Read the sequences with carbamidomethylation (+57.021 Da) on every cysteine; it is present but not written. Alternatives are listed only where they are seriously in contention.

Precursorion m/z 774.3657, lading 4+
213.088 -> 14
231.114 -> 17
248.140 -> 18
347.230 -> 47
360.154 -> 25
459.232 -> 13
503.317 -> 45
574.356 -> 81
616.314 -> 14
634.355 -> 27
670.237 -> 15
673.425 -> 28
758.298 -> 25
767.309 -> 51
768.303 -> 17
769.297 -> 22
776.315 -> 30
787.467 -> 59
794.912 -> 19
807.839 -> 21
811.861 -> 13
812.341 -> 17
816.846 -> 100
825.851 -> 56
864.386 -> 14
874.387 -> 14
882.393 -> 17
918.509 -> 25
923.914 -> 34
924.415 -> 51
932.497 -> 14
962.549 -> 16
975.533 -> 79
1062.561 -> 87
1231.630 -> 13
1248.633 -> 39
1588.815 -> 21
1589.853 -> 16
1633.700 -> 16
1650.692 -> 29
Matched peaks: {"y_3": 347.23, "y_5": 503.32, "y_6": 574.36, "y_12-NH3(2+)": 616.31, "b_5": 670.24, "y_7": 673.43, "b_14-H2O(2+)": 767.31, "b_6": 769.30, "b_14(2+)": 776.32, "y_8": 787.47, "b_15-H2O(2+)": 816.85, "b_15(2+)": 825.85, "b_7-H2O": 864.39, "b_16(2+)": 874.39, "b_7": 882.39, "y_9": 918.51, "b_17(2+)": 923.91, "b_17(2+) isotope": 924.42, "y_10": 975.53, "y_11": 1062.56, "y_12-NH3": 1231.63, "y_12": 1248.63, "b_15": 1650.69}
Leading candidate: [+42.0106]-SCHGWVLGEHGDSSVPVWSGMNVAGVSLK 0.99
Modifications: acetylation on the N-terminus
Chemical formula: C135H204N38O42S2
Calculated monoisotopic mass: 3093.4437 Da
Intensity explained: 76%
Protein's organism: Homo sapiens
Neutral mass: 3093.434 Da
Residues whose order the peaks leave open: S1-W5, G8-S14, G25-V26, S27-K29

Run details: Sampled organism(s): Homo sapiens. Experimental condition: strain: OVISE; material: cultured cells; genotype: ARID1A mutant with tet-inducible wild-type ARID1A; treatment: vehicle (DMSO); time: 96 h; medium: RPMI 1640 with 10% fetal calf serum. Fragmentation mode: HCD.